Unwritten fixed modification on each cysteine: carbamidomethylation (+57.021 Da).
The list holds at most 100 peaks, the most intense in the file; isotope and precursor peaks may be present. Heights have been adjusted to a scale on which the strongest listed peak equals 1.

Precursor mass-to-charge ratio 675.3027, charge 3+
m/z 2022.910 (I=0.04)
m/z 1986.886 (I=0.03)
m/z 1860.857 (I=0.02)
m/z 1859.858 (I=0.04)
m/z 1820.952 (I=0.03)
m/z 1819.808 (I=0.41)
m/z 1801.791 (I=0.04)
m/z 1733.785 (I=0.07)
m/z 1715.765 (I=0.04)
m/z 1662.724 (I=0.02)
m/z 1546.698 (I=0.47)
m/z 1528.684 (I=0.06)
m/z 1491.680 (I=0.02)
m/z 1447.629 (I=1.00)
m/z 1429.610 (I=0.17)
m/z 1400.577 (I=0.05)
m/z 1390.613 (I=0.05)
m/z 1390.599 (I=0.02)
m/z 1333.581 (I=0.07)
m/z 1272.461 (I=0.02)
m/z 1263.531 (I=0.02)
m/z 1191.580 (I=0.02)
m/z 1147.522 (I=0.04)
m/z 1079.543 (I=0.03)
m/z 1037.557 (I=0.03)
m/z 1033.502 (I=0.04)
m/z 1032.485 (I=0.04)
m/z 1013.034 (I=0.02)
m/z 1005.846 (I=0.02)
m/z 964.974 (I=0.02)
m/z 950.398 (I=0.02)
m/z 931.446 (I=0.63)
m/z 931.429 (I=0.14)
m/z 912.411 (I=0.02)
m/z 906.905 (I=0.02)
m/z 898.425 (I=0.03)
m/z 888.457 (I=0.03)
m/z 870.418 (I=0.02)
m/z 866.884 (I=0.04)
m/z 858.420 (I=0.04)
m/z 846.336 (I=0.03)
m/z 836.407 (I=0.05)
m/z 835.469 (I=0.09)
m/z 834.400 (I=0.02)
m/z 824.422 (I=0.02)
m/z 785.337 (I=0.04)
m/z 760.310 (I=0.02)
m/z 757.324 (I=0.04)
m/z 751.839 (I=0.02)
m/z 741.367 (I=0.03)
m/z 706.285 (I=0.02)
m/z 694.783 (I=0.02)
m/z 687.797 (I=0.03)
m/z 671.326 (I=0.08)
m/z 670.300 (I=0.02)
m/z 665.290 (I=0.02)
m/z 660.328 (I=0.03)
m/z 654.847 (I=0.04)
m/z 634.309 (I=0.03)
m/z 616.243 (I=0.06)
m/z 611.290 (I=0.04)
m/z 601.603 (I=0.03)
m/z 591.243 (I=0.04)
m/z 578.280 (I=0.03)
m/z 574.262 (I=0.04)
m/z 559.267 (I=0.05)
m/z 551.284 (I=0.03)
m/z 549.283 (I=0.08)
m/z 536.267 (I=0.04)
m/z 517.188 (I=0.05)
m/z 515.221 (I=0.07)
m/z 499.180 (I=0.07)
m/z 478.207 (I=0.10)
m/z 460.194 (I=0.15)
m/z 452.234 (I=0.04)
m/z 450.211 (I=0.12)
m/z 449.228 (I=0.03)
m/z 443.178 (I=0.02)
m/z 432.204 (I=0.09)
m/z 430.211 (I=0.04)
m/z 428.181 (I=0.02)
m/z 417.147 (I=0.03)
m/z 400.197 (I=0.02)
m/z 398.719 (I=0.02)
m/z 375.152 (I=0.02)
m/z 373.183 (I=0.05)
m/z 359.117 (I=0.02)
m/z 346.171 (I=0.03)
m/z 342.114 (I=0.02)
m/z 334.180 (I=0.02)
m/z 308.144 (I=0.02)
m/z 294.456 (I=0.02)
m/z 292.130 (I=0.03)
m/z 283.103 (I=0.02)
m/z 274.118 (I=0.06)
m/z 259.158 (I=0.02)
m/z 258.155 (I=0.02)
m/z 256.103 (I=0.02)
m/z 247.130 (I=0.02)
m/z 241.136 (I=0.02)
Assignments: y5 at 671.326 | y6 at 834.400 | y7 at 931.446 | y8 at 1032.485 | y9 at 1147.522 | y9²⁺ at 574.262 | y11 at 1333.581 | y12 at 1390.599 | y13 at 1447.629 | y14 at 1546.698 | y15²⁺ at 866.884 | y16 at 1819.808 | b3 at 292.130 | b4 at 478.207 | b6 at 634.309 | y13-H2O at 1429.610 | y14-H2O at 1528.684 | y15-NH3 at 1715.765 | y16-H2O at 1801.791 | b3-H2O at 274.118 | b4-H2O at 460.194 | b5-H2O at 559.267 | a4 at 450.211 | internal-GGED at 359.117 | internal-WVGG at 400.197 | internal-SWVG at 430.211 | internal-EDTP at 443.178 | internal-PYSNWH at 785.337
Leading candidate: GFSWVGGGEDTPYSNWHK (prob. 0.99)
PTMs: none; Calculated monoisotopic mass: 2022.8860 Da; Intensity explained: 61%; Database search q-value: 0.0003; From protein: Complement component C1q receptor (CD93, Q9NPY3); Residues: 113-130; Organism: Homo sapiens; Neutral mass: 2022.886 Da

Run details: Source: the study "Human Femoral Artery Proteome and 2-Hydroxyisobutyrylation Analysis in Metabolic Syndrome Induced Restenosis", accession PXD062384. Material from Homo sapiens was analysed. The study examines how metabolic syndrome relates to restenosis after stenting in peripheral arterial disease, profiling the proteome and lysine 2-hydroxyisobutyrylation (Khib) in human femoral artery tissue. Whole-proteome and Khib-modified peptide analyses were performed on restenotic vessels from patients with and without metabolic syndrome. The digestion used trypsin. Tandem mass spectra were obtained on timsTOF Pro. Fragment m/z values are singly charged equivalents where a charge could be assigned, and as recorded otherwise.